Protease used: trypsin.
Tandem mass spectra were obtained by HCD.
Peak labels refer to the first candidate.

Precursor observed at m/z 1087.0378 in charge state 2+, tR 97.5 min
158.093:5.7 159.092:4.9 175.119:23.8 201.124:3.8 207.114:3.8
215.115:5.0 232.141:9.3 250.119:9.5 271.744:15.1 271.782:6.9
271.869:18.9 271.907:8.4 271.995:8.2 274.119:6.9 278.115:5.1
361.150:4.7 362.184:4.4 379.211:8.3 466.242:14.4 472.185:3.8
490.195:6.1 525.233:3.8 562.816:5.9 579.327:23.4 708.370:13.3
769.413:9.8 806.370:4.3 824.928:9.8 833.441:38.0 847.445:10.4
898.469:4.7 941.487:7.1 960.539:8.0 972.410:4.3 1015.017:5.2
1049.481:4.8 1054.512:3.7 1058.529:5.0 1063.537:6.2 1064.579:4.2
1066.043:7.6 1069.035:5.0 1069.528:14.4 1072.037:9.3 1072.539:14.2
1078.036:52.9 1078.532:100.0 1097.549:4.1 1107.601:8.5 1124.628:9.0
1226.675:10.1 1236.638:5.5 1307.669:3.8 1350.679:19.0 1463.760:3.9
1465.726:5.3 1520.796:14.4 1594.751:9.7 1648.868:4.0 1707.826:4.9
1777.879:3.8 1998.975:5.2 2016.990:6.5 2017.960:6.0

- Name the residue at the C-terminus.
  Arginine, R.

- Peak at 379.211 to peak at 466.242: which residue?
  The spacing of 87.031 matches serine (S), whose residue mass is 87.032.

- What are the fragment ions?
  175.12 y1+ +R, 232.14 y2+ +G, 379.21 y3+ +F, 466.24 y4+ +S, 579.33 y5+ +L, 708.37 y6+ +E, 1124.63 y9+ +FLR, 562.82 y9++, 769.41 y13++, 833.44 y14++ +Q, 941.49 y16++ +SE, 1015.02 y17++ +F, 1058.53 y18++ +S, 806.37 b8+, 1594.75 b14+, 1707.83 b15+ +L, 1998.98 b18+ +SFG, 158.09 y1-NH3+, 215.12 y2-NH3+, 362.18 y3-NH3+, 847.45 y7-NH3+, 1107.60 y9-NH3+, 1236.64 y10-NH3+, 1350.68 y11-NH3+, 1463.76 y12-NH3+, 1520.80 y13-NH3+, 824.93 y14-NH3++, 1777.88 y15-NH3+, 274.12 b3-H2O+, 361.15 b4-H2O+, 490.20 b5-H2O+, 1078.04 precursor-H2O++, 1078.53 precursor-NH3++, 201.12 internal-LS

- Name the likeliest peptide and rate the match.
  GSFSEQGINEFLRELSFGR
Chance of being right: 99%